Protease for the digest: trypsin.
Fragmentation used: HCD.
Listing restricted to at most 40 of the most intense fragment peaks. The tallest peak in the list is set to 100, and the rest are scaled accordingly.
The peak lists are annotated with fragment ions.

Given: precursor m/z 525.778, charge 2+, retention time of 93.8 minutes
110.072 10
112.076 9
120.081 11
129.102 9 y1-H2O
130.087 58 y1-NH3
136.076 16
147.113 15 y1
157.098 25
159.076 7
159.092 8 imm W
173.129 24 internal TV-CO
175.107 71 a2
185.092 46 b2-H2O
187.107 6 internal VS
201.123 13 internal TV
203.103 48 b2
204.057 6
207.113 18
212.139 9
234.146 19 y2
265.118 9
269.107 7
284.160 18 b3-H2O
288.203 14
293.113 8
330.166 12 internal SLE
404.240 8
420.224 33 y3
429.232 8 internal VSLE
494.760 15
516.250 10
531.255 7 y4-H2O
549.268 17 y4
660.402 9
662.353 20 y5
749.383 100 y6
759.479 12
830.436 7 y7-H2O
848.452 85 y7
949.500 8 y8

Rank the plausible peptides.
TTVSLEWSK
Confidence in the match: 0.99

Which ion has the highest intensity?
m/z: 749.383 | Ion: y6 | Description: the last 6 residues (SLEWSK), charge 1+

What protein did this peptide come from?
Titin (TTN, Q8WZ42), residues 29195 to 29203.

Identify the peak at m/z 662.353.
At m/z 662.353 the ion is y5, which denotes the last 5 residues (LEWSK), charge 1+.

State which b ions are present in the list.
b2.